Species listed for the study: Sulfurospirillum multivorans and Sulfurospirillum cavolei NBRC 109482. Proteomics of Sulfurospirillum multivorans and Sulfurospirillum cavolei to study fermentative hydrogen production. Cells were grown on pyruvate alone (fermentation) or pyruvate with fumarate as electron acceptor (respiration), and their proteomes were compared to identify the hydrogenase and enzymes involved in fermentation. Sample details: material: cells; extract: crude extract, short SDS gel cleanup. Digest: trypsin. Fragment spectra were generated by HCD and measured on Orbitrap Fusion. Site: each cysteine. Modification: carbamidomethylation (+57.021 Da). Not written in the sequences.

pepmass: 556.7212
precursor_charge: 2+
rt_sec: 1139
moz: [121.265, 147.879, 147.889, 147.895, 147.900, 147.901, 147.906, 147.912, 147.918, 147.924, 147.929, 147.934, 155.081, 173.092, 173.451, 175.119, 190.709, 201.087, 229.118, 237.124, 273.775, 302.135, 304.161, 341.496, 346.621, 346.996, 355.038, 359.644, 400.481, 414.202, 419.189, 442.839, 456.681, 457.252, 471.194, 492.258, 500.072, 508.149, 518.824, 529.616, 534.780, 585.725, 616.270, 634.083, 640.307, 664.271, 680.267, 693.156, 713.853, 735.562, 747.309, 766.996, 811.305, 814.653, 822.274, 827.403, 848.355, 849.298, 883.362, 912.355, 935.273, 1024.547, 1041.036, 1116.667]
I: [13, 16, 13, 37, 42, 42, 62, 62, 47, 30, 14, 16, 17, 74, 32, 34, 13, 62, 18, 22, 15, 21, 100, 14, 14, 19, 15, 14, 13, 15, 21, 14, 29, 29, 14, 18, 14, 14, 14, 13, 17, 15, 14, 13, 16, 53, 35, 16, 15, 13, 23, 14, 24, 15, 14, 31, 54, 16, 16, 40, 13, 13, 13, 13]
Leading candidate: AETM[Oxidation]NMDER (likely); AETMNM[Oxidation]DER (unlikely)
Protein match: Lipopolysaccharide biosynthesis protein RffA (rffA, A0AA86DYR3)
Protein positions: 102-110
Species: Sulfurospirillum multivorans
Neutral mass: 1111.428 Da
Marked peaks (top candidate):
y1: 175.119
y2: 304.161
y3: 419.189
y5: 664.271
y6: 811.305
y7: 912.355
y7++: 456.681
b2: 201.087
b3: 302.135
y6-CH4SO: 747.309
y7-CH4SO: 848.355
a2: 173.092
int M[Oxidation]NMD: 508.149